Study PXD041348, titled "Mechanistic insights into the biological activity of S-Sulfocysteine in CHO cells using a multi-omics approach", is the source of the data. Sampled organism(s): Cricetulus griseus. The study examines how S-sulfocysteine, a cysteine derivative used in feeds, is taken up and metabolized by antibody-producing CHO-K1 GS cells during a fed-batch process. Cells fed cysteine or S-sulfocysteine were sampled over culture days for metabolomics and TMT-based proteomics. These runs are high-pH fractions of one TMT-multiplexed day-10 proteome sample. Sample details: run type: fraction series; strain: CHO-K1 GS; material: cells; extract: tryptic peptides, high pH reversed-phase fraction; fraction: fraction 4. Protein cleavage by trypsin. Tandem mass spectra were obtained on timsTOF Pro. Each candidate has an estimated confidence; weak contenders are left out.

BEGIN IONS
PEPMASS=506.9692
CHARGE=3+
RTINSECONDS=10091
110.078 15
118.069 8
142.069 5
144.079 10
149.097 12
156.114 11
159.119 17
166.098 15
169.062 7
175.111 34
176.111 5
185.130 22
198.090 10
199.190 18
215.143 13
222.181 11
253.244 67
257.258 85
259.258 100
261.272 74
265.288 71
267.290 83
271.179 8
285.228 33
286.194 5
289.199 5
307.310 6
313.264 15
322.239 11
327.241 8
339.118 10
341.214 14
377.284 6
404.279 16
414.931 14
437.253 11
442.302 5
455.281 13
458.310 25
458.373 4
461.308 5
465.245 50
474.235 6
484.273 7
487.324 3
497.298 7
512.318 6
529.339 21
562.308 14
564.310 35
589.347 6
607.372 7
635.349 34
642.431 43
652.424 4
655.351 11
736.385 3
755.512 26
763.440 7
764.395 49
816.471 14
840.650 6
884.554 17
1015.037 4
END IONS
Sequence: [+304.2071]-C[+57.0215]VAEIIAGLIR
Conf.: high
Runners-up: none found
Modified residues: a TMTpro tag on the N-terminus and carbamidomethylation on C1 | Molecular formula: C61[13C]7H120N16[15N]2O18S | Mass error: -4.4 ppm | Backbone bonds with an ion: 7 of 10 | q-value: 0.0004 | Order not shown by the fragments: G8-R11
Fragment matches:
271.179: y2-NH3+
437.253: a1+
458.310: y4+
465.245: b1+
512.318: y5-NH3+
529.339: y5+
564.310: b2+
635.349: b3+
642.431: y6+
755.512: y7+
764.395: b4+
884.554: y8+